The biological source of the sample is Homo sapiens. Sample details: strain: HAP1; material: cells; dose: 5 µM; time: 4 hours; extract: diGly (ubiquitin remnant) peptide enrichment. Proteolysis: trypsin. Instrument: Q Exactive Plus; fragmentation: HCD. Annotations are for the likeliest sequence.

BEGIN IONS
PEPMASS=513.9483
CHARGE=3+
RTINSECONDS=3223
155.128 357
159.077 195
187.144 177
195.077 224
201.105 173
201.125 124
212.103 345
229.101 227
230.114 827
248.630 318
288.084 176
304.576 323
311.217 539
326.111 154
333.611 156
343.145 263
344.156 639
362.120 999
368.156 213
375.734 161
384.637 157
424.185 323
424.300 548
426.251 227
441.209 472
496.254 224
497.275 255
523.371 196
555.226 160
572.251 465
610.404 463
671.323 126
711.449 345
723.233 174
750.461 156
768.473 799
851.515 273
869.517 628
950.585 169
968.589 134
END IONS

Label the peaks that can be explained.
230.114 (b2) | 768.473 (y8) | 344.156 (b3) | 869.517 (y9) | 424.300 (y4) | 311.217 (y3) | 441.209 (b4) | 572.251 (b5) | 610.404 (y6) | 155.128 (y1) | 212.103 (b2-H2O) | 711.449 (y7) | 424.185 (b4-NH3) | 851.515 (y9-H2O) | 343.145 (int NPM) | 229.101 (int PM) | 426.251 (y9-H2O^2+) | 523.371 (y5) | 159.077 (int TG) | 201.105 (int PM-CO) | 950.585 (y10-H2O) | 375.734 (y8-H2O^2+) | 555.226 (b5-NH3) | 750.461 (y8-H2O) | 968.589 (y10) | 671.323 (b6) | 201.125 (int VT)

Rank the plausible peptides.
1. TQNPMVTGTSVLGVK[Label:13C(6)15N(2)] (prob. 99%)

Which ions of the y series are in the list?
y1, y3, y4, y5, y6, y7, y8, y9 and y10.

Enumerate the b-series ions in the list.
b2, b3, b4, b5 and b6.